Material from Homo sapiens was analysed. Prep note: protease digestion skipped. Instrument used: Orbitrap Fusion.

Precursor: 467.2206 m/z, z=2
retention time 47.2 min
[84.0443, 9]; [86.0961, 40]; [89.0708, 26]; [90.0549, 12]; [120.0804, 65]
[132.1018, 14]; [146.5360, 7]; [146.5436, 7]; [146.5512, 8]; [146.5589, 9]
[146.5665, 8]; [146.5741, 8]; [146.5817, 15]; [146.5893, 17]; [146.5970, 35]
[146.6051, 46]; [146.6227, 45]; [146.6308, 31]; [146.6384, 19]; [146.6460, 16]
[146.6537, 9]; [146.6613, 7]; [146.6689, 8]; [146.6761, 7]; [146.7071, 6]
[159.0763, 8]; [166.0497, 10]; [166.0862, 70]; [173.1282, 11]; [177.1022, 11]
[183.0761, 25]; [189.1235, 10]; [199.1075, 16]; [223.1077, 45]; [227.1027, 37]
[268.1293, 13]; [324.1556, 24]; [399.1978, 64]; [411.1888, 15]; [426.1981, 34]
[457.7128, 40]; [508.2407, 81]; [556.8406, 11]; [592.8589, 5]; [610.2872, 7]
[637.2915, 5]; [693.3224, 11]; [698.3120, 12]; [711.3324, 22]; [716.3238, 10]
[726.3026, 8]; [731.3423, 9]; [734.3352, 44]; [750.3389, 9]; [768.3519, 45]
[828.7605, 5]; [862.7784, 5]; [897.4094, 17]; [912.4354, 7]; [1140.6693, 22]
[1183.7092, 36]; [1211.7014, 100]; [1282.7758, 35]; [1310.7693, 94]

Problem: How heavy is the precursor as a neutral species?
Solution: Neutral mass = 2 × (m/z − 1.00728) = 932.427 Da.

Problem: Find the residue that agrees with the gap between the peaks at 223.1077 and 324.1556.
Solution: Observed 101.0479, residue mass 101.0477, matched to threonine (T).

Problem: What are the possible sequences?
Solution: AQPEPSTGF (0.99)

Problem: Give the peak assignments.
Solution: 166.0862 -> y1, 223.1077 -> y2, 324.1556 -> y3, 411.1888 -> y4, 508.2407 -> y5, 734.3352 -> y7, 426.1981 -> b4, 610.2872 -> b6, 711.3324 -> b7, 768.3519 -> b8, 716.3238 -> y7-H2O, 183.0761 -> b2-NH3, 693.3224 -> b7-H2O, 750.3389 -> b8-H2O, 84.0443 -> imm. E-H2O, 120.0804 -> imm. F

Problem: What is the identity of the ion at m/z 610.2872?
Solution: That peak, m/z 610.2872, is b6: the first 6 residues (AQPEPS), charge 1+.

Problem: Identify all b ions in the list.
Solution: b4, b6, b7 and b8.